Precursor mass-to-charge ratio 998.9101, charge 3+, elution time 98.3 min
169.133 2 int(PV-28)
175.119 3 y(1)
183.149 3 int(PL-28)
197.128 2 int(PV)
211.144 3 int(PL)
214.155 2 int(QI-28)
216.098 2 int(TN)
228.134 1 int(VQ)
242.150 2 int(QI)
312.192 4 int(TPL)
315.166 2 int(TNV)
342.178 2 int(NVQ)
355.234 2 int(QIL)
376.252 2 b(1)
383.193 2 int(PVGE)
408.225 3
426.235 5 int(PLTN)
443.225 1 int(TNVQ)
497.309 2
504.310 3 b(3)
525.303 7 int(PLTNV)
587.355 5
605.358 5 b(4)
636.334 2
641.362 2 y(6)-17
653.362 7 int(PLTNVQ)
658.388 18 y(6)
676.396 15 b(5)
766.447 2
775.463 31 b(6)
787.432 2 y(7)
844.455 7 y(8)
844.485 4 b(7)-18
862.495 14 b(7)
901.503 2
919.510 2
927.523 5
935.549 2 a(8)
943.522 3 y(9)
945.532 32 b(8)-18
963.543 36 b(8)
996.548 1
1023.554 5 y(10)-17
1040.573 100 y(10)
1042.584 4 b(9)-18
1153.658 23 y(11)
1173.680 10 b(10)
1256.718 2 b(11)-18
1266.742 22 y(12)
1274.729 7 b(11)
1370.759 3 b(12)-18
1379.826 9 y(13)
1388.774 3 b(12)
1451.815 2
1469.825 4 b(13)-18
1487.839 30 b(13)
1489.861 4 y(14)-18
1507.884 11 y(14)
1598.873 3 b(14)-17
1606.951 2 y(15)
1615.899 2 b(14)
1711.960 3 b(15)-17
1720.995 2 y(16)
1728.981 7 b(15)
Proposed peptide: (+304.21)-AGATAVSTPLTNVQILLPVGEPVTSVR (very strong, 99%)
Modified residues: a TMTpro tag on the N-terminus; Matched intensity: 95%; From protein: FCH and mu domain containing endocytic adaptor 1 (Fcho1, D3ZIM5); Taxon: Rattus norvegicus; Residues whose order the peaks leave open: G2-A3, P9-L10, P22-V26

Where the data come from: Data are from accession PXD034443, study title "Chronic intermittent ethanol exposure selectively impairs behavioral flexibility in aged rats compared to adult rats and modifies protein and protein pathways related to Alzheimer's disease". Origin (species): Rattus norvegicus. The sample: material: hippocampus; time: aged (70 weeks old at start); tmt mix: ethanol gavage and water gavage rats; fraction: 13. The proteins were cleaved with trypsin. For these measurements the instrument was Q Exactive HF.